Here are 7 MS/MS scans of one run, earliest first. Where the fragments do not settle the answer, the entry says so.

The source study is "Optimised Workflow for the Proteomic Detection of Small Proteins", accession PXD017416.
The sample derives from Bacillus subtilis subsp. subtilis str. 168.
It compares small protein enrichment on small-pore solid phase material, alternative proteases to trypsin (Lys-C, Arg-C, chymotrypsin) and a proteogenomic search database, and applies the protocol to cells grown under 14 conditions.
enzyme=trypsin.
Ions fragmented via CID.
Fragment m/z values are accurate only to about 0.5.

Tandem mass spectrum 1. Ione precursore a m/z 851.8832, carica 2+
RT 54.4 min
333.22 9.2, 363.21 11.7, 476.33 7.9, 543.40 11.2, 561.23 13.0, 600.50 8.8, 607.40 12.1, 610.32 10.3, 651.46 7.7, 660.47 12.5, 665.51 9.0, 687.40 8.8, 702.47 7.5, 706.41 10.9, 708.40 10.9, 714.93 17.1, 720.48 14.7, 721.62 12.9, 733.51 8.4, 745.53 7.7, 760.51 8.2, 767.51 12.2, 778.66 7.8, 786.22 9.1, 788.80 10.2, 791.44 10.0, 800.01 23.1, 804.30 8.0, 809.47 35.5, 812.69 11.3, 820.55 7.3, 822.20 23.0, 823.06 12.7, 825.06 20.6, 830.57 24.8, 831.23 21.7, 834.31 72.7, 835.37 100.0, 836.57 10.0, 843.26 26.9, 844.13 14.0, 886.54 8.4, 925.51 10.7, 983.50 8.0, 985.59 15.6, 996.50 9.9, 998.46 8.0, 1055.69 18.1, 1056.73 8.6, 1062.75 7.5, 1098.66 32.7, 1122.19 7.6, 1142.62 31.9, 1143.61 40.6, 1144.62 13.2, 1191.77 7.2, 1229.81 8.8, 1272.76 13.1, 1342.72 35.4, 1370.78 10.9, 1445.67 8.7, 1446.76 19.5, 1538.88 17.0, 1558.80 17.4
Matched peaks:
| m/z | ion |
|---|---|
| 333.22 | y3 +SVK |
| 720.48 | y6 +NC[+57.0215]I |
| 835.37 | y7 +D |
| 998.46 | y8 +Y |
| 1055.69 | y9 +G |
| 1142.62 | y10 +S |
| 1445.67 | y13 +SSE |
| 561.23 | b5 |
| 983.50 | b9 |
| 1370.78 | b12 +NC[+57.0215]I |
| 702.47 | y6-H2O |
| 543.40 | b5-H2O |
| 687.40 | b7-H2O |
| 843.26 | prec-H2O^2 |
| 836.57 | y7+i |
| 1056.73 | y9+i |
Peptide call: [+57.0215]-ISSSESGYDNC[+57.0215]ISVK - 65%
Precursor neutral mass: 1701.752 Da

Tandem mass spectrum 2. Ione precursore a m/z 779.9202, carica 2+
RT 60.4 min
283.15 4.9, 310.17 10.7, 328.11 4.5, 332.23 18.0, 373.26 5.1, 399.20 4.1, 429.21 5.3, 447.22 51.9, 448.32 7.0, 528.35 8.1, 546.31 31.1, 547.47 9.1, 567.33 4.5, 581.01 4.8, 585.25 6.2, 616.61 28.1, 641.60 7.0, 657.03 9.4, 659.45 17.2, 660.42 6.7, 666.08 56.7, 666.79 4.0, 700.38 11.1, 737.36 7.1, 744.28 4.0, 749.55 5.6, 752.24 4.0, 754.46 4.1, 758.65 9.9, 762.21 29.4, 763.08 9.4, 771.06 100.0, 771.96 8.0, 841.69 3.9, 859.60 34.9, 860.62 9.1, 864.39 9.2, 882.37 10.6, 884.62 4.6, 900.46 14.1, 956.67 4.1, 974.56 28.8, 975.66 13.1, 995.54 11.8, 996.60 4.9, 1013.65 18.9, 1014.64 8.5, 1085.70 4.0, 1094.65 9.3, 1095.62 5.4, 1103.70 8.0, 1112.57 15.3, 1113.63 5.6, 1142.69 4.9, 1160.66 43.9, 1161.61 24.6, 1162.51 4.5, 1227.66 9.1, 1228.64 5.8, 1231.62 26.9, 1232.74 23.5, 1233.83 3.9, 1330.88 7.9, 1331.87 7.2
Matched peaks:
| m/z | ion |
|---|---|
| 332.23 | y3 +GKK |
| 447.22 | y4 +N[+0.9840] |
| 546.31 | y5 +V |
| 659.45 | y6 +I |
| 859.60 | y8 +SL |
| 974.56 | y9 +D |
| 1103.70 | y10 +E |
| 1160.66 | y11 +G |
| 581.01 | y11^2 |
| 1231.62 | y12 +A |
| 616.61 | y12^2 |
| 1330.88 | y13 +V |
| 666.08 | y13^2 |
| 328.11 | b3 +EVV |
| 399.20 | b4 +A |
| 585.25 | b6 +GE |
| 700.38 | b7 +D |
| 900.46 | b9 +SL |
| 1013.65 | b10 +I |
| 1112.57 | b11 +V |
| 1227.66 | b12 +N[+0.9840] |
| 429.21 | y4-H2O |
| 528.35 | y5-H2O |
| 754.46 | y7-H2O |
| 956.67 | y9-H2O |
| 1085.70 | y10-H2O |
| 1142.69 | y11-H2O |
| 657.03 | y13-H2O^2 |
| 310.17 | b3-H2O |
| 567.33 | b6-H2O |
| 882.37 | b9-H2O |
| 995.54 | b10-H2O |
| 1094.65 | b11-H2O |
| 771.06 | prec-H2O^2 |
| 448.32 | y4+i |
| 547.47 | y5+i |
| 660.42 | y6+i |
| 860.62 | y8+i |
| 975.66 | y9+i |
| 996.60 | b10-H2O+i |
| 1014.64 | b10+i |
| 1113.63 | b11+i |
| 1161.61 | y11+i |
| 1228.64 | b12+i |
| 1232.74 | y12+i |
| 1331.87 | y13+i |
Peptide call: EVVAGEDSLIVN[+0.9840]GKK - 98%
Modified residues: deamidation on N12 | Monoisotopic mass: 1557.8250 Da | Precursor error: +0.5 ppm | Precursor neutral mass: 1557.826 Da

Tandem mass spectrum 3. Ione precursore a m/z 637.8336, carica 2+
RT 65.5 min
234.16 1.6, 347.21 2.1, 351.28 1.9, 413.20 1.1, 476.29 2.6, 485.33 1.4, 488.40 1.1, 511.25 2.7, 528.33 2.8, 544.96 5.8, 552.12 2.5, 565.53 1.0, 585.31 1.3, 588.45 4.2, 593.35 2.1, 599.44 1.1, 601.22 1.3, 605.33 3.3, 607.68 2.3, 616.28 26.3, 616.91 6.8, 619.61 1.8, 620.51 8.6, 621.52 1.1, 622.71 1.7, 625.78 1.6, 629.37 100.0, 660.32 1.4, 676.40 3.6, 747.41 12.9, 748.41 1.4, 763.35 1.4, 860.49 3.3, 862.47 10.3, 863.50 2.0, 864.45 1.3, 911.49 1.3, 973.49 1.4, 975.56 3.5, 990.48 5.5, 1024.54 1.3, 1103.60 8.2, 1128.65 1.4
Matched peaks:
| m/z | ion |
|---|---|
| 234.16 | y2 +SK |
| 347.21 | y3 +L |
| 476.29 | y4 +E |
| 605.33 | y5 +E |
| 676.40 | y6 +A |
| 747.41 | y7 +A |
| 862.47 | y8 +D |
| 990.48 | y9 +Q |
| 1103.60 | y10 +L |
| 528.33 | b4 |
| 588.45 | y5-NH3 |
| 511.25 | b4-NH3 |
| 748.41 | y7+i |
| 863.50 | y8+i |
Peptide call: [+43.0058]-KLQDAAEELSK - 80%; alternatively K[+43.0058]LQDAAEELSK - 10%
These differ only in where the modification sits.
Precursor neutral mass: 1273.653 Da

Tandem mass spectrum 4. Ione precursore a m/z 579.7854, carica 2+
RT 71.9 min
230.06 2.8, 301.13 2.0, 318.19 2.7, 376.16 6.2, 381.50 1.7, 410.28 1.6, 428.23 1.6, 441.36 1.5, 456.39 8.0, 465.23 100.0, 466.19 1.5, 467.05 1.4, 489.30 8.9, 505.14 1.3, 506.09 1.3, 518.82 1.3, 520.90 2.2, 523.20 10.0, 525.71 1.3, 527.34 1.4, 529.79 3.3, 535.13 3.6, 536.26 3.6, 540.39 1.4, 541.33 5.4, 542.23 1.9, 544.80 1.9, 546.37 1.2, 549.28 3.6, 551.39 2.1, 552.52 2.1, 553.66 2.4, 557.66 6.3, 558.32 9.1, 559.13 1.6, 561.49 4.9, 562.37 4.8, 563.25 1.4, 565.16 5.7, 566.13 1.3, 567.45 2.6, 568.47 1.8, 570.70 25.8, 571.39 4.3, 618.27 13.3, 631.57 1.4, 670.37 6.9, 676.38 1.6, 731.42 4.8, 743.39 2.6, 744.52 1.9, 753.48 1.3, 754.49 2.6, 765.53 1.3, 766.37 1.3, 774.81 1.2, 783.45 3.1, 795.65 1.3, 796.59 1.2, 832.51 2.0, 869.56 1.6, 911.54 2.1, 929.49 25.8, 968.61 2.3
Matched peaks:
| m/z | ion |
|---|---|
| 376.16 | y3 +NDK |
| 489.30 | y4 +L |
| 618.27 | y5 +E |
| 731.42 | y6 +L |
| 929.49 | y8 +PT |
| 465.23 | y8^2 |
| 529.79 | y9^2 +E |
| 230.06 | b2 +[+43.0058]-GE |
| 541.33 | b5 +PTL |
| 670.37 | b6 +E |
| 783.45 | b7 +L |
| 911.54 | y8-H2O |
| 523.20 | b5-H2O |
| 570.70 | prec-H2O^2 |
| 542.23 | b5+i |
Peptide call: [+43.0058]-GEPTLELNDK - 85%
Modified residues: carbamylation on the N-terminus | Monoisotopic mass: 1157.5564 Da | Precursor error: -0.2 ppm | Precursor neutral mass: 1157.556 Da

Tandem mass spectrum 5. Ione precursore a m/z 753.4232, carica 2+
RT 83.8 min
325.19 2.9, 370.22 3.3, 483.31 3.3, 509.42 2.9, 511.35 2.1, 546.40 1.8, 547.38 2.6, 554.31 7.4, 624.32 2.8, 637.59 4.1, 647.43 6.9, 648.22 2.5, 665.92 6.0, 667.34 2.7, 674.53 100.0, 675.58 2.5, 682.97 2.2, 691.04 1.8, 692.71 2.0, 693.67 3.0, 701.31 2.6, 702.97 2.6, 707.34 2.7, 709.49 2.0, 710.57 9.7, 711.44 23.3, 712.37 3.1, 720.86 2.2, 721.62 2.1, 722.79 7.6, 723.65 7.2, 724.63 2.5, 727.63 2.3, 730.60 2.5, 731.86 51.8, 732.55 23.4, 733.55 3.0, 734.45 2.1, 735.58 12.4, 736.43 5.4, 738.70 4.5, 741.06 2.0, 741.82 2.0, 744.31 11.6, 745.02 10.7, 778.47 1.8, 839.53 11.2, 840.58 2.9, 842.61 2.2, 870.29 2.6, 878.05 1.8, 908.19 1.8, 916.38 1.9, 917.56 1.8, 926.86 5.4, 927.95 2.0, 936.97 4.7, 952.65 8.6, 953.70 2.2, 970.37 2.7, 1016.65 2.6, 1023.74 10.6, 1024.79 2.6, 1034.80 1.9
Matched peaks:
| m/z | ion |
|---|---|
| 711.44 | y6 |
| 839.53 | y7 +K |
| 952.65 | y8 +I |
| 1023.74 | y9 +A |
| 674.53 | y12^2 +PNL |
| 370.22 | b3 +[+43.0058]-DPN |
| 483.31 | b4 +L |
| 554.31 | b5 +A |
| 667.34 | b6 +I |
| 778.47 | b7-NH3 |
| 744.31 | prec-H2O^2 |
| 712.37 | y6+i |
| 840.58 | y7+i |
| 953.70 | y8+i |
| 1024.79 | y9+i |
Peptide call: [+43.0058]-DPNLAIKPPQLEK - 85%
Modified residues: carbamylation on the N-terminus | Monoisotopic mass: 1504.8249 Da | Precursor error: +4.6 ppm | Precursor neutral mass: 1504.832 Da

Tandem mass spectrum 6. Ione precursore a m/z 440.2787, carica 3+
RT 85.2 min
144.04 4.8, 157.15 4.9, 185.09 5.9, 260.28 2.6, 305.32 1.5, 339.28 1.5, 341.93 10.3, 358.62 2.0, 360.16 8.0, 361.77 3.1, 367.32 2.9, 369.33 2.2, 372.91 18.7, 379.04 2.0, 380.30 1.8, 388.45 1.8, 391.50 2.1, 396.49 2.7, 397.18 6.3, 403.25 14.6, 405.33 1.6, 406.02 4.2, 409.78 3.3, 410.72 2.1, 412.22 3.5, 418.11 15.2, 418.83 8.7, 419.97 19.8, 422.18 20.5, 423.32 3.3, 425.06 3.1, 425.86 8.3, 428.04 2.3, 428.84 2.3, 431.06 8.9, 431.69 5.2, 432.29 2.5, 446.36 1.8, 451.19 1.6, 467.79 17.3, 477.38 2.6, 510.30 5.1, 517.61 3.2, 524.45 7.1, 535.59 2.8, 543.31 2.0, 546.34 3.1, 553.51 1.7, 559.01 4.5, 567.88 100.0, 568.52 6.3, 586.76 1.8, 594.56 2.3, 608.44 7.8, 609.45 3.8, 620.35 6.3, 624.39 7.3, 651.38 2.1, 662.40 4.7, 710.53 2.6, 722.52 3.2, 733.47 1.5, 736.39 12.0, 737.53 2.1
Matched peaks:
| m/z | ion |
|---|---|
| 722.52 | y6 |
| 361.77 | y6^2 |
| 418.11 | y7^2 +L |
| 467.79 | y8^2 +V |
| 524.45 | y9^2 +L |
| 567.88 | y10^2 +S |
| 185.09 | b2 +AL |
| 157.15 | a2 |
| 372.91 | b10^3 or y10-H2O^3 |
Peptide call: ALSLVLPHLK[+43.0058]GK - 50%; alternatively ALSLVLPHLKGK[+43.0058] - 30%
These differ only in where the modification sits.
Precursor neutral mass: 1317.814 Da

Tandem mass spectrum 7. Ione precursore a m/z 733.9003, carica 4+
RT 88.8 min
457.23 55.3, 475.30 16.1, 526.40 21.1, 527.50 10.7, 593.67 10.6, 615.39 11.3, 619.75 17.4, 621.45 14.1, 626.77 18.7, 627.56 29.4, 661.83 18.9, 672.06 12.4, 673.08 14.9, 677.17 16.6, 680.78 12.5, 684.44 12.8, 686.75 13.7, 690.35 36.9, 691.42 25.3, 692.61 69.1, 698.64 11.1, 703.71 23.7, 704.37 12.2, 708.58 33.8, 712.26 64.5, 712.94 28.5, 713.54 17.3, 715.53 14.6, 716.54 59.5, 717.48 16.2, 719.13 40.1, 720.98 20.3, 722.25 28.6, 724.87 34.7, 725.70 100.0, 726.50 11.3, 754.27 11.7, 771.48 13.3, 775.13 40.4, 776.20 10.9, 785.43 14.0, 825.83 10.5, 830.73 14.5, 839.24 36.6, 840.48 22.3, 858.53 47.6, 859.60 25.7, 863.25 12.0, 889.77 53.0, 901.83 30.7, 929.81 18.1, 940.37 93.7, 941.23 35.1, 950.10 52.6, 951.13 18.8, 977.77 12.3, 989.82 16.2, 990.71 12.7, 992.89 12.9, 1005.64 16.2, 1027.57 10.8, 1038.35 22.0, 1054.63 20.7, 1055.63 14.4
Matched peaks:
| m/z | ion |
|---|---|
| 725.70 | y14^2 |
| 775.13 | y15^2 +V |
| 839.24 | y16^2 +Q |
| 889.77 | y17^2 +T |
| 940.37 | y18^2 +T |
| 989.82 | y19^2 +V |
| 1038.35 | y20^2 +P |
| 692.61 | y20^3 |
| 526.40 | b4 |
| 627.56 | b5 +T |
| 684.44 | b6 +G |
| 771.48 | b7 +S |
| 858.53 | b8 +S |
| 1054.63 | b10 +PV |
| 1055.63 | b10+i |
Peptide call: [+43.0058]-NRIVTGSSPVTTQVPHAVGIALAGRMEK - 65%
Precursor neutral mass: 2931.572 Da